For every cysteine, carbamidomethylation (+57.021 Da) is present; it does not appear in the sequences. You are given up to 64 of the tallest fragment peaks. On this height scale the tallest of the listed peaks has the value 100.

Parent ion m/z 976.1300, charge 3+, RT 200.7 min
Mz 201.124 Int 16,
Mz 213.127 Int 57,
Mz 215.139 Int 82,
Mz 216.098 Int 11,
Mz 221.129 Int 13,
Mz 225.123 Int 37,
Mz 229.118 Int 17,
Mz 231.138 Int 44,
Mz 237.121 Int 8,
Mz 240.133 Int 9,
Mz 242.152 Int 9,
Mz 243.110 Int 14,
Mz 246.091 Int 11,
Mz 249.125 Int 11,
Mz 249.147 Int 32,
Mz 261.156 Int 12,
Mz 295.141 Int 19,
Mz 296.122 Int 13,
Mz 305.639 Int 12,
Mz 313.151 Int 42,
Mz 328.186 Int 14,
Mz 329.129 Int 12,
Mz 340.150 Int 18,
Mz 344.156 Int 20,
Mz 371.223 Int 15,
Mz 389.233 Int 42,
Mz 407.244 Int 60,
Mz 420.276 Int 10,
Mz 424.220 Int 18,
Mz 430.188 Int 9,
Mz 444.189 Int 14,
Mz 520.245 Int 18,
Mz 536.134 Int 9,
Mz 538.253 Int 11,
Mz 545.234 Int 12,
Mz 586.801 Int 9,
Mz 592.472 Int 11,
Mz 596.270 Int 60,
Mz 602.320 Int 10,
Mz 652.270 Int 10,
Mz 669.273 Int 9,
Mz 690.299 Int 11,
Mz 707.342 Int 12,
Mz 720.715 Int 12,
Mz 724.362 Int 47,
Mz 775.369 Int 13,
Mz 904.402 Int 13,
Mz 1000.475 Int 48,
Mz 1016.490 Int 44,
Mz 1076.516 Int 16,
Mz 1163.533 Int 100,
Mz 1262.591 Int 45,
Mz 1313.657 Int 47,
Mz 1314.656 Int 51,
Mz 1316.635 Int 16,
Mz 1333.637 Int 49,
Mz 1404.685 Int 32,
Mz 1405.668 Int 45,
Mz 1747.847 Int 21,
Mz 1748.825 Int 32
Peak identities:
| m/z | ion |
|---|---|
| 261.16 | y2 |
| 424.22 | y3 |
| 596.27 | y5 |
| 724.36 | y6 |
| 1000.48 | y8 |
| 1163.53 | y9 |
| 1262.59 | y10 |
| 1333.64 | y11 |
| 1404.69 | y12 |
| 1747.85 | y15 |
| 707.34 | y6-17 |
| 1316.64 | y11-17 |
| 225.12 | b2-18 |
| 340.15 | b3-18 |
| 538.25 | b5-18 |
| 215.14 | a2 |
| 201.12 | internal-LD-28 |
| 216.10 | internal-TN |
| 229.12 | internal-LD |
| 242.15 | internal-AAV |
| 243.11 | internal-NQ |
| 246.09 | internal-NM |
| 295.14 | internal-PTN-18 |
| 313.15 | internal-PTN |
| 344.16 | internal-TNQ |
| 444.19 | internal-PTNM |
Peptide matches:
1) ELDPTNMTYITNQAAVYFEKGDYNK as its M+1 isotope, probability 85%
2) another sequence or form, probability 15%
Modified residues: none | Molecular formula: C130H193N31O44S | Bonds covered: 10 of 24 | Taxon: Homo sapiens | Measured neutral mass: 2925.368 Da (M+1 peak)

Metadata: Sample organism: Homo sapiens. The sample: material: colon mucosa biopsy (sigmoid); clinical group: ulcerative colitis (non-inflamed tissue); method: nanoLC C18, Q Exactive Plus, positive DDA, label-free. Proteolytic enzyme: trypsin. Fragmented using HCD.